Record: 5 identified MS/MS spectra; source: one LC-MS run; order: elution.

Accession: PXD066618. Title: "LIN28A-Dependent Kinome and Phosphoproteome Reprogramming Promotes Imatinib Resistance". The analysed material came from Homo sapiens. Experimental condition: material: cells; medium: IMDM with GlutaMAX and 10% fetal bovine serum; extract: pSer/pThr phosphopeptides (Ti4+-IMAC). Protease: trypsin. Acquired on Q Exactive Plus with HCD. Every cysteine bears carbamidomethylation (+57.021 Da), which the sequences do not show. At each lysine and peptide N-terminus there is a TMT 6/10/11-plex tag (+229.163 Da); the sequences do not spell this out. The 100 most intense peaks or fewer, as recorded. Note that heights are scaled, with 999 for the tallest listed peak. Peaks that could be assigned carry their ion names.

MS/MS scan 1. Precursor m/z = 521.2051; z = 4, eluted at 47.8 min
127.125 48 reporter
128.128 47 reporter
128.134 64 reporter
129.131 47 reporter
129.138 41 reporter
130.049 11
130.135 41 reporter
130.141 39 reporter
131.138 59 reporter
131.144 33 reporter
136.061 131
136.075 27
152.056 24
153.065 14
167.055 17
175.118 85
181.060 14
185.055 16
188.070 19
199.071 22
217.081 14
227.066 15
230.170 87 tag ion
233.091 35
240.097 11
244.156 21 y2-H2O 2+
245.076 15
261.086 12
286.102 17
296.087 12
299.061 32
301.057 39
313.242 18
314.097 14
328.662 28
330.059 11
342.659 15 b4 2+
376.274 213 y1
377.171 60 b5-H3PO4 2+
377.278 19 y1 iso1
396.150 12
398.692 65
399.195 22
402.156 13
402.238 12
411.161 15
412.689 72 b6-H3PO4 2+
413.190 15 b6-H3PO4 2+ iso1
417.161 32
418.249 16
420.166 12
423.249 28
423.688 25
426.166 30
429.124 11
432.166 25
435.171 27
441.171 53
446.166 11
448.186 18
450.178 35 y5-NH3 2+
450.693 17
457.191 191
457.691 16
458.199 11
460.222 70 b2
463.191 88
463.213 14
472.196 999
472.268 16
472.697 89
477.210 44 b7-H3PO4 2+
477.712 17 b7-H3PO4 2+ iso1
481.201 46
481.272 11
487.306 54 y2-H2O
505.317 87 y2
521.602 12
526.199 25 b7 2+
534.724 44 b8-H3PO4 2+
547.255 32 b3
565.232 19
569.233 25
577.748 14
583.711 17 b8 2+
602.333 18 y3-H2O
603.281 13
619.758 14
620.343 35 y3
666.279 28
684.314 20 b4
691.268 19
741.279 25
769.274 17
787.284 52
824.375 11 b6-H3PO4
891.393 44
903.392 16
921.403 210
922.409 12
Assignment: DDSHS(ph)AEDS(ph)EDEK (prob. 0.99)
PTMs: phosphorylation on S5 and phosphorylation on S9 | Formula: C71[13C]8H124N18[15N]2O41P2 | Theoretical neutral mass: 2080.7917 Da | Intensity explained: 32%

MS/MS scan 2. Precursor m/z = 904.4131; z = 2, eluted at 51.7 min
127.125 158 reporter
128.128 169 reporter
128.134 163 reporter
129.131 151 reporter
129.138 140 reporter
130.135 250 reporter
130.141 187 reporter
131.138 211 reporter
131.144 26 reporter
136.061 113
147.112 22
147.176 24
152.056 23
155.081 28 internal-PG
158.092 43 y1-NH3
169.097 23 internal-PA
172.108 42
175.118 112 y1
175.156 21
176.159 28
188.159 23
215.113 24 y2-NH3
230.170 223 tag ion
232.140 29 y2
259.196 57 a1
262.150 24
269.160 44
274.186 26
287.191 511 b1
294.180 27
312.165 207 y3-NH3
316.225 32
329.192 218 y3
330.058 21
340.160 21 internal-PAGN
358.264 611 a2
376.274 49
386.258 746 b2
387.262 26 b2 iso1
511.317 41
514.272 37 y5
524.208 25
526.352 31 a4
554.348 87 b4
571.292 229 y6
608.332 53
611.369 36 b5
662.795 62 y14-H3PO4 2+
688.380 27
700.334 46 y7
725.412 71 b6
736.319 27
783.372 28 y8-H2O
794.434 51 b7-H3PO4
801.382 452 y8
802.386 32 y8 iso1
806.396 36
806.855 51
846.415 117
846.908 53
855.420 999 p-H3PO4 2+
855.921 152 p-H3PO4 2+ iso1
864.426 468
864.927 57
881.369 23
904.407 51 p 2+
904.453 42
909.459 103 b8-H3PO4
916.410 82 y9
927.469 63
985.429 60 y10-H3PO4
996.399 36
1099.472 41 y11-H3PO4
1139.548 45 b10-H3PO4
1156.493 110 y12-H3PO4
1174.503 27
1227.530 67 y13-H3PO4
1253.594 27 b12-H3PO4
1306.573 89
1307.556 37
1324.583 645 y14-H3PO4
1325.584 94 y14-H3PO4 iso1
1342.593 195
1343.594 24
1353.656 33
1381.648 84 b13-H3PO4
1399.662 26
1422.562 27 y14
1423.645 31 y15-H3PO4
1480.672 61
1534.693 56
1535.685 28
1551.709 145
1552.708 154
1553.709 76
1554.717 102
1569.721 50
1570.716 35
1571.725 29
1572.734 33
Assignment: GVPAGNS(ph)DTEGGQPGR (prob. 0.99)
PTMs: phosphorylation on S7 | Formula: C67[13C]4H116N22[15N]O30P | Theoretical neutral mass: 1806.8101 Da | Intensity explained: 74%

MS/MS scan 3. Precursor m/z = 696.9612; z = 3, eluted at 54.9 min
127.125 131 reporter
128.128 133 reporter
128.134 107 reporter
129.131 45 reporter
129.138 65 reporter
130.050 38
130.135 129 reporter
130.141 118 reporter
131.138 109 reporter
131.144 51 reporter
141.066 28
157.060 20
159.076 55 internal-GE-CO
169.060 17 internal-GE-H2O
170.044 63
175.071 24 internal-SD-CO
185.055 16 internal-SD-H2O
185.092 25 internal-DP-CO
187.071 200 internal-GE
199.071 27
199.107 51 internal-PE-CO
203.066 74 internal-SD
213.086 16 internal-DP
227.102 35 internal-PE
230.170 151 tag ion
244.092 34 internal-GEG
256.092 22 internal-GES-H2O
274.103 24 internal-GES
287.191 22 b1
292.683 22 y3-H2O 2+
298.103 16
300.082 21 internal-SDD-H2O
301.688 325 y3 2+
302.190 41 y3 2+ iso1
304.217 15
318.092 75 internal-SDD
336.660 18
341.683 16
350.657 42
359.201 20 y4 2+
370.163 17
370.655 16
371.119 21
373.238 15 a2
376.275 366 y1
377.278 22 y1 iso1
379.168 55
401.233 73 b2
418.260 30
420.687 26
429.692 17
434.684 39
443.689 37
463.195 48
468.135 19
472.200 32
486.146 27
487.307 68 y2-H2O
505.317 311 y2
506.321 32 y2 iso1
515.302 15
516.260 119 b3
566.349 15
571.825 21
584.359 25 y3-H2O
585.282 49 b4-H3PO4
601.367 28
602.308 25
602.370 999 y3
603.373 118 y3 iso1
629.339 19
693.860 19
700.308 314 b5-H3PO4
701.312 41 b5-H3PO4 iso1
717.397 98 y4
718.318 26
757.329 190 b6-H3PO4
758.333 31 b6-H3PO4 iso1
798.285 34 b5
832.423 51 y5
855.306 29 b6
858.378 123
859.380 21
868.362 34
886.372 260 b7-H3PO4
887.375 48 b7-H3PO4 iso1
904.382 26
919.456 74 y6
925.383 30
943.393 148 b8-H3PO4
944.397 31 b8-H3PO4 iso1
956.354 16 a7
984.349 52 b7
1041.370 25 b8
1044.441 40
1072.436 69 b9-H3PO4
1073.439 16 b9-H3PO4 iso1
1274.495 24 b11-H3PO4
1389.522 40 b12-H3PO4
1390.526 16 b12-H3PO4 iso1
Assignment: GNDS(ph)DGEGESDDPEK (prob. 0.99)
PTMs: phosphorylation on S4 | Formula: C74[13C]8H128N19[15N]2O40P | Theoretical neutral mass: 2087.8574 Da | Intensity explained: 84%

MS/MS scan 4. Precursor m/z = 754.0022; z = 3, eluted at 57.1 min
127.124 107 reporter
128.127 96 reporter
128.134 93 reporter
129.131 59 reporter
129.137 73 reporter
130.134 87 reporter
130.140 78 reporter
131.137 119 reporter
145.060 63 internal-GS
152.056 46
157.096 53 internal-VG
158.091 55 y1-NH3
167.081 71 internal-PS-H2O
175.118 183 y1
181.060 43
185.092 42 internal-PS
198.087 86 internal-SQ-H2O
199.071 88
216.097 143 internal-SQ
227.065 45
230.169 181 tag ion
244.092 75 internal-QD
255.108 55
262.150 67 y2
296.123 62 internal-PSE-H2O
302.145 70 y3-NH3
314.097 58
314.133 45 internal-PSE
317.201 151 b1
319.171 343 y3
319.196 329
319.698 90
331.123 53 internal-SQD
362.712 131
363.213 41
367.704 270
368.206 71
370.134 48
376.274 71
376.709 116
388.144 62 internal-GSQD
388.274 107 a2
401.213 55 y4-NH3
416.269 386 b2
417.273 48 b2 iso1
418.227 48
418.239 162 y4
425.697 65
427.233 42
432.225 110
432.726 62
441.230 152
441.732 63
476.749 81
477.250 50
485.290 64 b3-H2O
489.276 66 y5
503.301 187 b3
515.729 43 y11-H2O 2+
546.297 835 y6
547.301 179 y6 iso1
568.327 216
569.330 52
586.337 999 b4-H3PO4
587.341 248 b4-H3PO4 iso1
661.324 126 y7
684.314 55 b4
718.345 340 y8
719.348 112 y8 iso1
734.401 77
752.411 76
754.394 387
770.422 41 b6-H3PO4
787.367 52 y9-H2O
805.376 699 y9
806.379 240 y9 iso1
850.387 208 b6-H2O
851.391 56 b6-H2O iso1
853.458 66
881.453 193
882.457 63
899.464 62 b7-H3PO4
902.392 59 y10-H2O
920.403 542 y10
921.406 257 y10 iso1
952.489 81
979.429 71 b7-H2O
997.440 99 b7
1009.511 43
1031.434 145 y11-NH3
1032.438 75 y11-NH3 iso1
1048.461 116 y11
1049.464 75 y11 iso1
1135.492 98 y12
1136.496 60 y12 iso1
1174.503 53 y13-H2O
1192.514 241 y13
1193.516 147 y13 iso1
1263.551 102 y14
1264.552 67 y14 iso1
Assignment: SVST(ph)PSEAGSQDSGDGAVGSR (prob. 0.95)
PTMs: phosphorylation on T4 | Formula: C83[13C]4H144N26[15N]O41P | Theoretical neutral mass: 2258.9855 Da | Intensity explained: 75%

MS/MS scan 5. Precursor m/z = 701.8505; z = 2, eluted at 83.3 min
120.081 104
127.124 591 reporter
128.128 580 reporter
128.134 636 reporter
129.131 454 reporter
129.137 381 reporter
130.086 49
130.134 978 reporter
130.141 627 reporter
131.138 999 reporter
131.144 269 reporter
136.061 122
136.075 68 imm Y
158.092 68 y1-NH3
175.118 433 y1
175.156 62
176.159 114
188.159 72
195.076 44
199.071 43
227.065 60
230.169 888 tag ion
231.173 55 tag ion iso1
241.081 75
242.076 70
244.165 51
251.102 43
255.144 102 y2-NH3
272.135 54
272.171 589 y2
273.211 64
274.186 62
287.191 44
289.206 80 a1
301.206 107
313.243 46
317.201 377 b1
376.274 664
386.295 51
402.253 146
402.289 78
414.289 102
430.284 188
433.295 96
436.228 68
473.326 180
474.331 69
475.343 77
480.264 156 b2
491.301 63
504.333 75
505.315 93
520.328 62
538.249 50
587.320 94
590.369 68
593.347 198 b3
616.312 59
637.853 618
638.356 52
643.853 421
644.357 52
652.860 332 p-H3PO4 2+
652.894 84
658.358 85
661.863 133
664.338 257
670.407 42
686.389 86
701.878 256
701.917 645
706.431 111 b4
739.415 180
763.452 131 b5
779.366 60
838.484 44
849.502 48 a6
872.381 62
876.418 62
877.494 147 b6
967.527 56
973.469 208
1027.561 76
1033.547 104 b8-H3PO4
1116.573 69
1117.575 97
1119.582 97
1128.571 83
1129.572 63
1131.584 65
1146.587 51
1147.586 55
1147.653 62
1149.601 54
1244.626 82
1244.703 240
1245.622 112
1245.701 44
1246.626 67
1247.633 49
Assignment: SYLLGNSS(ph)PR (prob. 0.95)
PTMs: phosphorylation on S8 | Formula: C55[13C]4H97N15[15N]O21P | Theoretical neutral mass: 1401.6856 Da | Intensity explained: 53%